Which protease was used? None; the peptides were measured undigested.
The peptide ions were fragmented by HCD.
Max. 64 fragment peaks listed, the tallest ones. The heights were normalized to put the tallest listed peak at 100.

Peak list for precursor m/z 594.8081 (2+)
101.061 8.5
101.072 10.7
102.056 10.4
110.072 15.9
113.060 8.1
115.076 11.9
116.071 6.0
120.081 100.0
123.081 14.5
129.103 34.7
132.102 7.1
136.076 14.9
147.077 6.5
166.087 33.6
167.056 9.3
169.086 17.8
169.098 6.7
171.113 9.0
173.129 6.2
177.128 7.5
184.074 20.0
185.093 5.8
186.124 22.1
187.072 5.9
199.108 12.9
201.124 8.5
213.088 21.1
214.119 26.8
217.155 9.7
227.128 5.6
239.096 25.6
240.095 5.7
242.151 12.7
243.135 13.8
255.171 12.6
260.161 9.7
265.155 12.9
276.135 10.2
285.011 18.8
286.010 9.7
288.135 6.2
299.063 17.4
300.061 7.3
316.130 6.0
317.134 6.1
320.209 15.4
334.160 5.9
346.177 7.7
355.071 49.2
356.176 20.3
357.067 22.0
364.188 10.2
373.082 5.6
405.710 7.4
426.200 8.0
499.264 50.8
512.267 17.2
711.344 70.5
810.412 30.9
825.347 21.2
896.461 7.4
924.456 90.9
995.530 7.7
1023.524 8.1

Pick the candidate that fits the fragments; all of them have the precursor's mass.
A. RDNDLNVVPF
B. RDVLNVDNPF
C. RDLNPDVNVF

C, sequence RDLNPDVNVF. Totals of matched b and y ions: 3 for A, 3 for B and 10 for C.

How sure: very high, 98%
Explained peaks: 166.09 y(1) | 265.16 y(2) | 499.26 b(4) | 711.34 b(6) | 356.18 b(6)^2+ | 810.41 b(7) | 405.71 b(7)^2+ | 924.46 b(8) | 1023.52 b(9) | 512.27 b(9)^2+ | 896.46 a(8) | 995.53 a(9) | 426.20 int(NPDV) | 120.08 immonium F